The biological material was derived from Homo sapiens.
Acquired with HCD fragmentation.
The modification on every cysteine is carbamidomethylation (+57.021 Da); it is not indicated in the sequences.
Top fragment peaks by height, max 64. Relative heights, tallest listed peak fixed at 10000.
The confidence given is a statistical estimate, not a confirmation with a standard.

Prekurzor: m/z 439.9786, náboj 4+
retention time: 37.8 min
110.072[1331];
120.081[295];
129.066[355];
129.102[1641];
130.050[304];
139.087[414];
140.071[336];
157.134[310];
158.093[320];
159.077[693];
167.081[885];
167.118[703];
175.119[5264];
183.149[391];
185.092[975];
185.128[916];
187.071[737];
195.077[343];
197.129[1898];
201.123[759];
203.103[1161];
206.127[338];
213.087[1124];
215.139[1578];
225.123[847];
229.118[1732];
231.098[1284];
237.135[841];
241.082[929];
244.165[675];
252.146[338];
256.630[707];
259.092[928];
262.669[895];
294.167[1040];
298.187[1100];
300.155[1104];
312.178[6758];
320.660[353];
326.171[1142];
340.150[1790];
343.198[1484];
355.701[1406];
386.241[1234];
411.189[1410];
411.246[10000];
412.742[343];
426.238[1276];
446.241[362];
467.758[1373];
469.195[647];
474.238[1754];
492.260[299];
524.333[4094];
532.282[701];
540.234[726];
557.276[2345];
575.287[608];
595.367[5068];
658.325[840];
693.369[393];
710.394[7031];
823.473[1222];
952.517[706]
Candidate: KVDMTTEEIDALVHR (very strong)
Theoretical neutral mass: 1755.8825 Da; Taxon: Homo sapiens; Measured neutral mass: 1755.885 Da; Order not shown by the fragments: K1-D3, T6-E7
What each peak is: 175.12 = y1, 312.18 = y2, 411.25 = y3, 206.13 = y3++, 524.33 = y4, 262.67 = y4++, 595.37 = y5, 298.19 = y5++, 710.39 = y6, 355.70 = y6++, 823.47 = y7, 952.52 = y8, 343.20 = b3, 474.24 = b4, 575.29 = b5, 158.09 = y1-NH3, 294.17 = y2-H2O, 693.37 = y6-NH3, 467.76 = y8-H2O++, 532.28 = y9-H2O++, 326.17 = b3-NH3, 557.28 = b5-H2O, 658.33 = b6-H2O, 446.24 = a4, 157.13 = internal-AL-CO, 159.08 = internal-DA-CO, 185.09 = internal-TT-H2O, 185.13 = internal-AL, 187.07 = internal-DA, 201.12 = internal-ID-CO, 203.10 = internal-TT, 213.09 = internal-TE-H2O, 229.12 = internal-ID, 231.10 = internal-TE, 237.14 = internal-VH, 241.08 = internal-EE-H2O, 259.09 = internal-EE, 300.16 = internal-IDA, 110.07 = Imm-H